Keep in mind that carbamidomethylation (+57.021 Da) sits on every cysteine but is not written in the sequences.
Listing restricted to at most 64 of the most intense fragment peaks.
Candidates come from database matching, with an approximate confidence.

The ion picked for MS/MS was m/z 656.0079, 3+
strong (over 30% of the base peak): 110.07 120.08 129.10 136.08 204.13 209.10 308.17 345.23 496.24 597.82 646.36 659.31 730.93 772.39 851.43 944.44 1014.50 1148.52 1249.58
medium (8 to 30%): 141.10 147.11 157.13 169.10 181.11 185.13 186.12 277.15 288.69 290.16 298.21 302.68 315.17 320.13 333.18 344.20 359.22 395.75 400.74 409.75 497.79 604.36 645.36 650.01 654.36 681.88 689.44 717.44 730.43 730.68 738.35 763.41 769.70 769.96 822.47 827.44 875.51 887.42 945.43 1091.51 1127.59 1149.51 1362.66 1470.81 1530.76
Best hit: HAVKPALTGFGDLYYEGK (99%)
Modified residues: none
Molecular formula: C92H136N22O26
Monoisotopic mass: 1964.9996 Da
Matched intensity: 68%
Cleavages seen: 15 of 17
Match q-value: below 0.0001
Species: Toxoplasma gondii
Ions assigned: 110.07 [immonium H]; 120.08 [immonium F]; 129.10 [y_1-H2O]; 136.08 [immonium Y]; 141.10 [internal PA-CO]; 147.11 [y_1]; 157.13 [internal AL-CO]; 169.10 [internal PA]; 181.11 [a_2]; 185.13 [internal AL]; 186.12 [y_2-H2O]; 204.13 [y_2]; 209.10 [b_2]; 277.15 [internal LY]; 290.16 [b_3-H2O]; 302.68 [b_6++]; 308.17 [b_3]; 315.17 [y_3-H2O]; 320.13 [internal FGD]; 333.18 [y_3]; 359.22 [b_7++]; 400.74 [b_8-H2O++]; 409.75 [b_8++]; 496.24 [y_4]; 597.82 [b_12++]; 604.36 [b_6]; 645.36 [b_13-H2O++]; 650.01 [parent-H2O+++]; 654.36 [b_13++]; 659.31 [y_5]; 689.44 [a_7]; 717.44 [b_7]; 772.39 [y_6]; 875.51 [b_9]; 887.42 [y_7]; 944.44 [y_8]; 1091.51 [y_9]; 1148.52 [y_10]; 1249.58 [y_11]; 1362.66 [y_12]; 1530.76 [y_14]

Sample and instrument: The specimen is from Toxoplasma gondii ME49. The sample: strain: ME49; extract: in-gel tryptic digest. The digest was prepared with trypsin. Instrument for these spectra: Orbitrap Eclipse.